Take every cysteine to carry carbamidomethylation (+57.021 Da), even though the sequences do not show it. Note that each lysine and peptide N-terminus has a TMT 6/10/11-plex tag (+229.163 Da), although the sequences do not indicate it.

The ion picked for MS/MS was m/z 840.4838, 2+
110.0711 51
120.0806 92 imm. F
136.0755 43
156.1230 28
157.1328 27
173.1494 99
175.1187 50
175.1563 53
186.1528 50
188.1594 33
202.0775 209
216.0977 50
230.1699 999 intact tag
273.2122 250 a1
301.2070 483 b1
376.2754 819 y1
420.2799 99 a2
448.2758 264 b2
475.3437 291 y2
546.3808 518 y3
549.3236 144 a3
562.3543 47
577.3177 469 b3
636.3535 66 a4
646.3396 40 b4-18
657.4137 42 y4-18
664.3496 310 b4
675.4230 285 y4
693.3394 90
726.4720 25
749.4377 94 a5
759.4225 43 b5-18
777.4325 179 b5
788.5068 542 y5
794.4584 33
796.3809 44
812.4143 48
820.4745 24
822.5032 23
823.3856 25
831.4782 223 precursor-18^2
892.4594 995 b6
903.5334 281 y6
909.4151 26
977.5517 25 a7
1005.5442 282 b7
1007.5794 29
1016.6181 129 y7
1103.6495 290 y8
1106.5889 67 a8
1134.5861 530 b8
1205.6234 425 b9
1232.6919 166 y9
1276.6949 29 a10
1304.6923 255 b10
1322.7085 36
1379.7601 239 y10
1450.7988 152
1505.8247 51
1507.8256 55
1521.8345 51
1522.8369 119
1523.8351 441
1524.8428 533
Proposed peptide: AFESLDLEAVK
Confidence in the match: very strong, 99%
Elemental formula: C71[13C]8H128N14[15N]2O23; Bonds covered: 10 of 10; Source protein: Catalase-peroxidase (katG, A0A411DK29); Position in protein: 61-71; Precursor neutral mass: 1678.953 Da; Order not fixed by the main ion series: none

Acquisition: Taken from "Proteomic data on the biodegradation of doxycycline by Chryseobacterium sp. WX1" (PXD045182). The sample originates from Chryseobacterium sp. P567. Recorded for this sample: strain: WX1; material: cells; time: 24 h; medium: doxycycline degradation medium. Digestion enzyme: trypsin. Acquisition: HCD on Orbitrap Exploris 480.